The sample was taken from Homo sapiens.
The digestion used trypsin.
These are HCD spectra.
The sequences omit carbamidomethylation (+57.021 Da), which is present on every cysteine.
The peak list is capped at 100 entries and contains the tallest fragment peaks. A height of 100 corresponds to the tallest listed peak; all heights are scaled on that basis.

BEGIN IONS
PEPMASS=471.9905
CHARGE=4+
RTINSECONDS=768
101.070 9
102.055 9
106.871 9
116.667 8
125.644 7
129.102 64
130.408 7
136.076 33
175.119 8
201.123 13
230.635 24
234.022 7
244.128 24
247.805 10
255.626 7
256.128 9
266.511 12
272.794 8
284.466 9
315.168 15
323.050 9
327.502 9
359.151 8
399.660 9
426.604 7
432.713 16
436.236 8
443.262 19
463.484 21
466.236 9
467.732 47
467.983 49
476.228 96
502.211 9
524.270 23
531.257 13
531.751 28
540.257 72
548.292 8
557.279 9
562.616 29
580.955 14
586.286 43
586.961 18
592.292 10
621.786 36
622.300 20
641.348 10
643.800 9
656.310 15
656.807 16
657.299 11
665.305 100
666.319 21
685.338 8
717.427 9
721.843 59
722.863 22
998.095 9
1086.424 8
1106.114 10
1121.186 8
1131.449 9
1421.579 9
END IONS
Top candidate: KAN(deam)KISYQSSSTEERR
P(correct): 0.99
Modified residues: deamidation on N3 | Elemental formula: C77H129N25O30 | Precursor error: -0.4 ppm
Marked peaks: imm(Q) at 101.07 | imm(E) at 102.06 | imm(Y) at 136.08 | y1+ at 175.12 | IS internal at 201.12 | y3++ at 230.64 | N(deam)K internal at 244.13 | b3+ at 315.17 | y7++ at 432.71 | b4+ at 443.26 | precursor-NH3++++ at 467.73 | precursor-NH3++++ 13C at 467.98 | y8++ at 476.23 | y13+++ at 524.27 | y9-H2O++ at 531.26 | y9-NH3++ at 531.75 | y9++ at 540.26 | y15+++ at 586.29 | y10++ at 621.79 | y11++ at 665.31 | y12++ at 721.84